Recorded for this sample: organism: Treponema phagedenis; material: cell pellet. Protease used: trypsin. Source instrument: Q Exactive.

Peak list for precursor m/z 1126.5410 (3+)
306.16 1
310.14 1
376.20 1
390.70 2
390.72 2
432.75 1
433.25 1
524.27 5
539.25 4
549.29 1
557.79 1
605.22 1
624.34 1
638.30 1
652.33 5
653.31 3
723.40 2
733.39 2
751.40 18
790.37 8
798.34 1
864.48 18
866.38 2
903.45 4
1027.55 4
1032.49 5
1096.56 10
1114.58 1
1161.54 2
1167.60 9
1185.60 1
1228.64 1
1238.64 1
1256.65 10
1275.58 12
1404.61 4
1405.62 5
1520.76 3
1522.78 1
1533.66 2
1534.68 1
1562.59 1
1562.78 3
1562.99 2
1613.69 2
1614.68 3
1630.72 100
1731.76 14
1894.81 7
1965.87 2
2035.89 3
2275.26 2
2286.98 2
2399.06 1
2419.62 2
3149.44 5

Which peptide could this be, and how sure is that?
- NIPPDTQLVIYSAAYTPEENEELHEAFMR (90%)
- NIPPDTLQVIYSAAYTPEENEELHEAFMR (5%)
The order of two neighbouring residues is in doubt.

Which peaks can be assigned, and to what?
| m/z | ion |
|---|---|
| 306.16 | y2 |
| 310.14 | internal-PPD |
| 524.27 | y4 |
| 539.25 | internal-PPDTQ |
| 638.30 | y10(2+) |
| 652.33 | internal-PPDTQL |
| 653.31 | y5 |
| 790.37 | y6 |
| 866.38 | y14(2+) |
| 903.45 | y7 |
| 1032.49 | y8 |
| 1161.54 | y9 |
| 1275.58 | y10 |
| 1404.61 | y11 |
| 1405.62 | y11 13C |
| 1533.66 | y12 |
| 1613.69 | y13-17 |
| 1614.68 | y13-17 13C |
| 1630.72 | y13 |
| 1731.76 | y14 |
| 1894.81 | y15 |
| 1965.87 | y16 |
| 2286.98 | y19 |

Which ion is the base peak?
The signal at m/z 1630.72 is annotated y13: the last 13 residues (PEENEELHEAFMR), charge 1+.